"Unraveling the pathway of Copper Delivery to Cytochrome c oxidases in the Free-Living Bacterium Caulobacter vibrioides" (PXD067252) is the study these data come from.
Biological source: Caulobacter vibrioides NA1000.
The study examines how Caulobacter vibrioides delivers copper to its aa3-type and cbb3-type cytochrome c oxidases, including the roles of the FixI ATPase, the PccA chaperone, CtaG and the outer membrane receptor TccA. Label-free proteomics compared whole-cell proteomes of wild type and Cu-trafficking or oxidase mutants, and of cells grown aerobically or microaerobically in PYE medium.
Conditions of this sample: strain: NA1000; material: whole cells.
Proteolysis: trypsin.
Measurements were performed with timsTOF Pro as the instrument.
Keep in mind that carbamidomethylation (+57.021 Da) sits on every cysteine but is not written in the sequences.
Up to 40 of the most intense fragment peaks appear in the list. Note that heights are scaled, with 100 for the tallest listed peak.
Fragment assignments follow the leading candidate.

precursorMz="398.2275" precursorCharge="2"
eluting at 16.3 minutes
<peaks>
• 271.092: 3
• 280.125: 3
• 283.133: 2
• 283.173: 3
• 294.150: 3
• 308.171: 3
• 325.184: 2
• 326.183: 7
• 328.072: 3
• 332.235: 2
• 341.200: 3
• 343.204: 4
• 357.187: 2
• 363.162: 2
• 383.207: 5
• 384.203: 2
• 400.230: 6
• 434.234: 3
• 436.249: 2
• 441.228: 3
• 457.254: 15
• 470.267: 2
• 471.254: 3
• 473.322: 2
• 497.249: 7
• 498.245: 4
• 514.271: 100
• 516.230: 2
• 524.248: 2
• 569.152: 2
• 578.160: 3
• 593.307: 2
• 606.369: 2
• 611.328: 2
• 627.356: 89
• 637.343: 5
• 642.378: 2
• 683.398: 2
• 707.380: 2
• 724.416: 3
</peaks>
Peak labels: 343.20 -> y3 | 400.23 -> y4 | 457.25 -> y5 | 514.27 -> y6 | 627.36 -> y7 | 724.42 -> y8 | 326.18 -> y3-NH3 | 383.21 -> y4-NH3 | 497.25 -> y6-NH3 | 707.38 -> y8-NH3 | 325.18 -> internal-PLGG
Leading candidate: APLGGGPAR (confident)
Mods: none
Elemental formula: C34H58N12O10
Explained intensity: 76%
Observed mass: 794.440 Da
Residues the ladder does not order: P7-R9